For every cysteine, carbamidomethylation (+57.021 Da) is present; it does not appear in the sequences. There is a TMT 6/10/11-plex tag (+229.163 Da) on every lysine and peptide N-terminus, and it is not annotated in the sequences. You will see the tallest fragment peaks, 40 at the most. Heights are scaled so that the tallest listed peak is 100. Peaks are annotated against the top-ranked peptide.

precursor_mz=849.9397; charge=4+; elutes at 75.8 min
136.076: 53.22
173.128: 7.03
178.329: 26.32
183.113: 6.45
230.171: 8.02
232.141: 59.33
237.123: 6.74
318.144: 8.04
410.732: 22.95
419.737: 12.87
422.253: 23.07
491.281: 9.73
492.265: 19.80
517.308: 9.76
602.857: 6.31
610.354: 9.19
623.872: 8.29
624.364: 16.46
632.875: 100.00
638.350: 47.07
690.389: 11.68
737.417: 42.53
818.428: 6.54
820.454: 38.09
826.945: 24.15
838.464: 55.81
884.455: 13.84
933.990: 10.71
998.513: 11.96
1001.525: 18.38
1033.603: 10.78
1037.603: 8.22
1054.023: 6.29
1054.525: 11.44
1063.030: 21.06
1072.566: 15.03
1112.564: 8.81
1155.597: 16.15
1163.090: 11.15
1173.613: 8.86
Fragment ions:
* 136.076 = Imm-Y
* 230.171 = cleaved tag
* 232.141 = y2
* 422.253 = y9^3+
* 491.281 = b3
* 610.354 = a4
* 623.872 = y9-H2O^2+
* 624.364 = y9-NH3^2+
* 632.875 = y9^2+
* 638.350 = b4
* 690.389 = y10^2+
* 737.417 = b5
* 818.428 = y13-NH3^2+
* 820.454 = b6-H2O
* 826.945 = y13^2+
* 838.464 = b6
* 884.455 = y14^2+
* 933.990 = y15^2+
* 998.513 = y16^2+
* 1001.525 = b7
* 1037.603 = y7
* 1054.023 = y17-H2O^2+
* 1054.525 = y17-NH3^2+
* 1063.030 = y17^2+
* 1072.566 = b8
* 1112.564 = y18^2+
* 1155.597 = b9-H2O
* 1163.090 = y19^2+
* 1173.613 = b9
Suggested sequence: GFGFVTYATVEEVDAAMN(+0.98)ARPHKVDGR
How sure: uncertain, 55%
Runners-up: GFGFVTYATVEEVDAAMNAR(+0.98)PHKVDGR, uncertain, 45%
Neutral mass: 3395.730 Da

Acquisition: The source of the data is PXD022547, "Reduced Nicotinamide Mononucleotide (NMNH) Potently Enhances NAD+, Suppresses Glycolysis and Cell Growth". Organism: Homo sapiens. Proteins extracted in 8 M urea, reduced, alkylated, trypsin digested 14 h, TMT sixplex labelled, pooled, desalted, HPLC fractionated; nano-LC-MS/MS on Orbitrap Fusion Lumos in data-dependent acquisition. Experimental condition: material: cultured cells. Enzymatic digestion was performed using trypsin. Fragmentation by HCD; spectra measured on Orbitrap Fusion Lumos.